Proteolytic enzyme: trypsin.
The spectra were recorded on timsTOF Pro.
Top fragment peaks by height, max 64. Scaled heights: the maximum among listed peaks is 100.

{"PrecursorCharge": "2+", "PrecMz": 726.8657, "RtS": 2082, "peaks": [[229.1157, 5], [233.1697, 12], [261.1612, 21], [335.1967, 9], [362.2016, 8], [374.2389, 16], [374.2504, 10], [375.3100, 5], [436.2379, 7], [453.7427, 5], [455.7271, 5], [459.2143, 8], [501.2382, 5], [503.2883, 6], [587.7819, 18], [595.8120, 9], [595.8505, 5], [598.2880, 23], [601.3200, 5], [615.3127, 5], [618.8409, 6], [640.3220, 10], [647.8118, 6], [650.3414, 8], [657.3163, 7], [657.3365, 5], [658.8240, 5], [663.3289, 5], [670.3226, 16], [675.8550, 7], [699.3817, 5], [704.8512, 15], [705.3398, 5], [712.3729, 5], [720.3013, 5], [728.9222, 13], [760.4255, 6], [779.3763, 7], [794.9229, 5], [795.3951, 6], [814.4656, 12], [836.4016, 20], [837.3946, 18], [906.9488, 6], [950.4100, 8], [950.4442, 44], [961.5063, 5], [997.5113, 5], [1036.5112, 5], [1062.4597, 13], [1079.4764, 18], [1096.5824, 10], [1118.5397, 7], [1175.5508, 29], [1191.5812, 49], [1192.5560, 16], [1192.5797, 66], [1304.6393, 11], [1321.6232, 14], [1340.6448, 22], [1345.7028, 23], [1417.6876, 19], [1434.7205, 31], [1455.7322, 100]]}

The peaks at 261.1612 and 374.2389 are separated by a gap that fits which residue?
The gap amounts to 113.0777; the matching residue is leucine or isoleucine (L/I) at residue mass 113.0841.

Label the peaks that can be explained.
* 335.1967 = y3 +TSK
* 436.2379 = y4 +T
* 650.3414 = y6 +DV
* 779.3763 = y7 +E
* 836.4016 = y8 +G
* 950.4442 = y9 +N
* 1079.4764 = y10 +E
* 1192.5797 = y11 +L
* 670.3226 = y12²⁺ +F
* 261.1612 = b2 +IF
* 374.2389 = b3 +L
* 503.2883 = b4 +E
* 1118.5397 = b10
* 1062.4597 = y10-NH3
* 1175.5508 = y11-NH3
* 587.7819 = y11-H2O²⁺
* 1321.6232 = y12-H2O
* 657.3163 = b6-NH3

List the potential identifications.
* IFLENGEDVTTSK [0.99]

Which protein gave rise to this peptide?
Guanylate cyclase (GUCY2C, F1N5B2), residues 337 to 349 (other genes whose proteins hold it: 1).